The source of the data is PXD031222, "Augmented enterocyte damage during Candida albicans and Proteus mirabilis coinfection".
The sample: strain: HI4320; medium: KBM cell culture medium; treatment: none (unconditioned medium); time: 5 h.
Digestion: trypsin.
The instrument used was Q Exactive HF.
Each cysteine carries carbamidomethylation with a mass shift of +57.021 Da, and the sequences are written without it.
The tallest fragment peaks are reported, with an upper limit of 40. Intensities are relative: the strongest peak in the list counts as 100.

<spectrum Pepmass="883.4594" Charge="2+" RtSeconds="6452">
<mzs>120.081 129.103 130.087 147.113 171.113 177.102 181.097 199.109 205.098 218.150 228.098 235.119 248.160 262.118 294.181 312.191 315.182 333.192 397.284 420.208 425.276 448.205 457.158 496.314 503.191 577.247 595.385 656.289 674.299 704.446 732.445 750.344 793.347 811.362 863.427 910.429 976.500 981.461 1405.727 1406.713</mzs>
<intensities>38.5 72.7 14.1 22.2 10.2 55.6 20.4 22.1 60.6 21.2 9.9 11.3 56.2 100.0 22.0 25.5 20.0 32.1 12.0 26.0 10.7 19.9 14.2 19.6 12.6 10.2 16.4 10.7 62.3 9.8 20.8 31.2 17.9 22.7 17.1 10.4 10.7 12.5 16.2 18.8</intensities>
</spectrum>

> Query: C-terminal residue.
K = lysine.

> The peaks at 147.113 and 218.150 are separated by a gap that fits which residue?
The spacing of 71.037 matches alanine (A), whose residue mass is 71.037.

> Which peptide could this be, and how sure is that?
GFGVPTLIAVHPEN[Deamidated]DAK - 0.95

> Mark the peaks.
120.081 (immonium F) | 129.103 (y1-H2O+) | 130.087 (y1-NH3+) | 147.113 (y1+) | 171.113 (internal-AV) | 177.102 (a2+) | 181.097 (internal-PT-H2O) | 199.109 (internal-PT) | 205.098 (b2+) | 218.150 (y2+) | 235.119 (internal-HP) | 262.118 (b3+) | 294.181 (internal-PTL-H2O) | 312.191 (internal-PTL) | 397.284 (internal-LIAV) | 425.276 (internal-PTLI) | 448.205 (y4+) | 457.158 (internal-PEN[Deamidated]D) | 496.314 (internal-PTLIA) | 577.247 (y5+) | 595.385 (internal-PTLIAV) | 656.289 (y6-H2O+) | 674.299 (y6+) | 793.347 (y7-H2O+) | 811.362 (y7+) | 910.429 (y8+) | 981.461 (y9+) | 1405.727 (y13+)

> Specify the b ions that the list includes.
b2 and b3.

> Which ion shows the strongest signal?
Identity of m/z 262.118: b3+ - the first 3 residues (GFG), charge 1+.

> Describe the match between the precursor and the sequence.
The deviation from the calculated m/z of 883.4596 is -0.2 ppm.